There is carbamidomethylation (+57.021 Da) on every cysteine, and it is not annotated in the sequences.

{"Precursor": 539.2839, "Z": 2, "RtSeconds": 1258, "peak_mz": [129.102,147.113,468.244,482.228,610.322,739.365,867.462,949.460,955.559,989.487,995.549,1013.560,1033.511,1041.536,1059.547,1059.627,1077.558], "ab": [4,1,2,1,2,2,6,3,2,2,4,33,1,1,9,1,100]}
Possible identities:
* [-17.0265]-QVKEKSTM[+15.9949]K | 0.90
Modified residues: cyclisation to pyroglutamate on the N-terminus and oxidation on M8
Formula: C45H80N12O16S
Theoretical neutral mass: 1076.5536 Da
Error: -0.3 ppm
Explained intensity: 68%
Protein: 1-phosphatidylinositol 3-phosphate 5-kinase (PIKFYVE, Q9Y2I7)
Measured neutral mass: 1076.553 Da
Labelled peaks: 129.102 [y1-H2O], 147.113 [y1], 468.244 [b4], 482.228 [y4], 610.322 [y5], 739.365 [y6], 867.462 [y7], 1077.558 [p]

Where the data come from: The biological source of the sample is Homo sapiens. Conditions of this sample: strain: Jurkat; material: cells; health: T-cell acute lymphoblastic leukemia; treatment: lysis with sodium deoxycholate; dose: 0.25% (w/v); extract: HLA class I immunoprecipitation (W6/32); fraction: pooled odd fractions. Keep in mind that nobody digested this sample with a protease before measuring it. Measured on Orbitrap Fusion Lumos.